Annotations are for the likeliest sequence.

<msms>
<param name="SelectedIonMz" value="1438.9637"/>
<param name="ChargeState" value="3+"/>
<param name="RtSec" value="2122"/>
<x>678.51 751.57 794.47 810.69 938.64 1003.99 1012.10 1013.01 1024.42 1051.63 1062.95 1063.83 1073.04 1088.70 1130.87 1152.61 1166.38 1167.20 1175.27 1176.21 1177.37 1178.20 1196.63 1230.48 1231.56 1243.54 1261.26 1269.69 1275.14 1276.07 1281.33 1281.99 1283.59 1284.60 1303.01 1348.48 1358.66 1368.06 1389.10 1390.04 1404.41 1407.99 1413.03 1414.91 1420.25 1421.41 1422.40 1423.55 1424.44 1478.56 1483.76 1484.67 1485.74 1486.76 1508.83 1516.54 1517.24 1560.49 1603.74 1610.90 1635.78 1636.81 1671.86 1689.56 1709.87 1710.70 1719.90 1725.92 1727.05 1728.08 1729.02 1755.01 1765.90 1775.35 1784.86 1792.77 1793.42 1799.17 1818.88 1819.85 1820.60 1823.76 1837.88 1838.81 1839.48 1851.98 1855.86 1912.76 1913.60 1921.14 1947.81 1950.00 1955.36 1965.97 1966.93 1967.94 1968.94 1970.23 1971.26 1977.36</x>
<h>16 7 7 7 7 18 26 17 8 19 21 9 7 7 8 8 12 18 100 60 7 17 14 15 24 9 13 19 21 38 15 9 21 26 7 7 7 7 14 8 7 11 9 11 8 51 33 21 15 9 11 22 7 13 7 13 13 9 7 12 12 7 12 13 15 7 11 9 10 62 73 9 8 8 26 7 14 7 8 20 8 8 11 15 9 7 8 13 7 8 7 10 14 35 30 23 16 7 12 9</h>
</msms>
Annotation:
678.51: y7
1196.63: y11
1283.59: y12 +S
1483.76: y14 +AE
1855.86: y17 +EN[+0.9840]K
1062.95: y20++ +TPA
1175.27: y22++ +PQ
1728.08: y31++
1152.61: y31+++
1792.77: y32++ +E
1281.33: y34+++ +QE
1965.97: b16
1516.54: b26++
1689.56: b29++ +SEE
1755.01: b30++ +M
1276.07: b33+++ +ETS
1977.36: b34++ +Q
1838.81: y17-NH3
1358.66: y25-H2O++
1947.81: b16-H2O
1230.48: b21++ or y23-H2O++
1560.49: b27++ or y28++
1709.87: b14 or y16-NH3
1837.88: b15 or y17-H2O
1966.93: b16 isotope
Top candidate: MQVDQEEPHTEEQQQQPQTPAEN[+0.9840]KAESEEMETSQAGSK (35%); else MQVDQEEPHTEEQQ[+0.9840]QQPQTPAENKAESEEMETSQAGSK (25%); else MQVDQEEPHTEEQ[+0.9840]QQQPQTPAENKAESEEMETSQAGSK (10%)
Neutral mass: 4313.869 Da

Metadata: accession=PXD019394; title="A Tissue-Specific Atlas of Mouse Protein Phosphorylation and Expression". Sample origin: Mus musculus. Protein digestion was performed with trypsin. Precursors were fragmented using CID; instrument: LTQ Orbitrap. Fragments were measured at unit resolution, so match them within 0.5 m/z.